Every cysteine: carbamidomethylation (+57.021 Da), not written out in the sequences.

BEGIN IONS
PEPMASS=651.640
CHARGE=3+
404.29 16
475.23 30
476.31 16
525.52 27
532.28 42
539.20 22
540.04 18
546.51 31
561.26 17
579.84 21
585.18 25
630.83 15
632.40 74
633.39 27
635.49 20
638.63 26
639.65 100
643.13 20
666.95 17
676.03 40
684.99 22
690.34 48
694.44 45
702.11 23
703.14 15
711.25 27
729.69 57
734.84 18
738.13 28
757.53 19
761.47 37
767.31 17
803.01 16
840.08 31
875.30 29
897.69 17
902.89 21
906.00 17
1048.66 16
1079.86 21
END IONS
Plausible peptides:
1. AAATGAAAAAGS(+79.97)QLASAQEAGK, 70%
2. AAAT(+79.97)GAAAAAGSQLASAQEAGK, 20%
Neutral mass: 1951.898 Da
Explained peaks (first sequence): 404.29 = y4 | 532.28 = y5 +Q | 690.34 = y7 +SA | 761.47 = y8 +A | 684.99 = y14²⁺ | 906.00 = y20²⁺ | 632.40 = b15²⁺ | 676.03 = b16²⁺ +S | 840.08 = b19²⁺ +AQE | 875.30 = b20²⁺ +A | 666.95 = b16-H2O²⁺ | 585.18 = b8 or y11²⁺ | 711.25 = b17²⁺ or y15-H2O²⁺

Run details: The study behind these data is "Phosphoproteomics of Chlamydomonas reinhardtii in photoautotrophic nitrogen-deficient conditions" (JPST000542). Sample conditions: organism: Chlamydomonas reinhardtii; material: cells; genotype: tar1-1 mutant; medium: photoautotrophic, nitrogen-deficient, air with 5% CO2. The digesting enzyme was trypsin. The peptides were measured on LTQ Orbitrap. Fragment masses are of low resolution, good to about 0.5 m/z.